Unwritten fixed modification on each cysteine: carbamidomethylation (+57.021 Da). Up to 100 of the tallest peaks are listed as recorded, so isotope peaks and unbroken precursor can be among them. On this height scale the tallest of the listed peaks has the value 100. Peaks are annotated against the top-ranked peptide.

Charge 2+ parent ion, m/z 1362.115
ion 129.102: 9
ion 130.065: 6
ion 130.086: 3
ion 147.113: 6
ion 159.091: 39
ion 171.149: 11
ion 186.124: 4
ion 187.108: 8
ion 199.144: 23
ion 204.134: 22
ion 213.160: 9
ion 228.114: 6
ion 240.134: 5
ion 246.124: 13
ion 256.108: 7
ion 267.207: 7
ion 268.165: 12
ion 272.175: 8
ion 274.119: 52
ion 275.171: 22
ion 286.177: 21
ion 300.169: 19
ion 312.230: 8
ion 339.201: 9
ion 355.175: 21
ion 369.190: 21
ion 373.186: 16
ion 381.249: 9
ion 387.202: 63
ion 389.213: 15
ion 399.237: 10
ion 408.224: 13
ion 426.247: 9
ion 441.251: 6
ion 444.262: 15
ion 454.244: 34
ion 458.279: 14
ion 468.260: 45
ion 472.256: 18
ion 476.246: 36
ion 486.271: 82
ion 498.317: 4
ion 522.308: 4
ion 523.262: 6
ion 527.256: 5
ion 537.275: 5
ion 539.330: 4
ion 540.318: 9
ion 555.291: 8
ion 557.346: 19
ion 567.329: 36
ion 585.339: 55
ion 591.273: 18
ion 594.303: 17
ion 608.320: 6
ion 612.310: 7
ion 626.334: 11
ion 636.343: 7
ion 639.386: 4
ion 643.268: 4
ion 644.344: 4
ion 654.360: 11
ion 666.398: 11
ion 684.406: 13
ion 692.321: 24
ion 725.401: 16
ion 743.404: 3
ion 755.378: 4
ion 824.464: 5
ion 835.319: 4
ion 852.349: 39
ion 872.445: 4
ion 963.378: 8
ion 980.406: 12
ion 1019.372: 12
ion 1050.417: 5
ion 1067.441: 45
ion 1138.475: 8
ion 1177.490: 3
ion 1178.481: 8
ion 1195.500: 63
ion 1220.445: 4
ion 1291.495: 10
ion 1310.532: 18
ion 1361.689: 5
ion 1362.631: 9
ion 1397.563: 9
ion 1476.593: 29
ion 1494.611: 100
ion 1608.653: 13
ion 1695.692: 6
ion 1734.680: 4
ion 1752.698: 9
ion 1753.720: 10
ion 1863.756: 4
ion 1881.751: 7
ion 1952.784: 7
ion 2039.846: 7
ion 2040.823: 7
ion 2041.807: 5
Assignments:
| m/z | ion |
|---|---|
| 129.102 | y1-H2O |
| 130.086 | y1-NH3 |
| 147.113 | y1 |
| 159.091 | immonium W |
| 171.149 | a2 |
| 186.124 | y2-H2O |
| 187.108 | y2-NH3 |
| 199.144 | b2 |
| 204.134 | y2 |
| 213.160 | internal LV |
| 246.124 | internal SW-CO |
| 256.108 | internal SW-H2O |
| 268.165 | b3-H2O |
| 272.175 | internal WL-CO |
| 274.119 | internal SW |
| 275.171 | y3 |
| 286.177 | b3 |
| 300.169 | internal WL |
| 355.175 | internal VSW-H2O |
| 369.190 | internal SWL-H2O |
| 373.186 | internal VSW |
| 387.202 | internal SWL |
| 389.213 | y4 |
| 399.237 | internal WLV |
| 444.262 | a4 |
| 454.244 | b4-H2O |
| 472.256 | b4 |
| 476.246 | y5 |
| 486.271 | internal VSWL |
| 557.346 | a5 |
| 567.329 | b5-H2O |
| 585.339 | b5 |
| 591.273 | y6 |
| 666.398 | b6-H2O |
| 684.406 | b6 |
| 692.321 | y7 |
| 824.464 | b8-H2O |
| 835.319 | y8-NH3 |
| 852.349 | y8 |
| 963.378 | y9-NH3 |
| 980.406 | y9 |
| 1050.417 | y10-NH3 |
| 1067.441 | y10 |
| 1138.475 | y11 |
| 1177.490 | y12-H2O |
| 1178.481 | y12-NH3 |
| 1195.500 | y12 |
| 1310.532 | y13 |
| 1397.563 | y14 |
| 1476.593 | y15-H2O |
| 1494.611 | y15 |
| 1608.653 | y16 |
| 1695.692 | y17 |
| 1734.680 | y18-H2O |
| 1752.698 | y18 |
| 1863.756 | y19-H2O |
| 1881.751 | y19 |
| 1952.784 | y20 |
Proposed peptide: VVSWLVSAEGSNPSDGASQCTDSNAGK (prob. 0.99)
Modifications: only the fixed ones; Calculated monoisotopic mass: 2722.2141 Da; Matched intensity: 78%; Stretches of unproven order: none

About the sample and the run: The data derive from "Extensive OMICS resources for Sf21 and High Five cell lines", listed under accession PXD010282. Species in the dataset: Spodoptera frugiperda and Trichoplusia ni. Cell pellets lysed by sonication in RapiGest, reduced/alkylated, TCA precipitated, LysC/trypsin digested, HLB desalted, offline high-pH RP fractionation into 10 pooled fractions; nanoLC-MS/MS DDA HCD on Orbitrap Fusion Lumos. Recorded for this sample: strain: Sf21; material: cells; extract: tryptic peptides, high pH reversed-phase prefractionated; method: MaxQuant Andromeda peak list, HCD FTMS. Proteolysis was carried out with trypsin. Processing: isotope clusters collapsed and converted to charge 1; other peaks left as measured.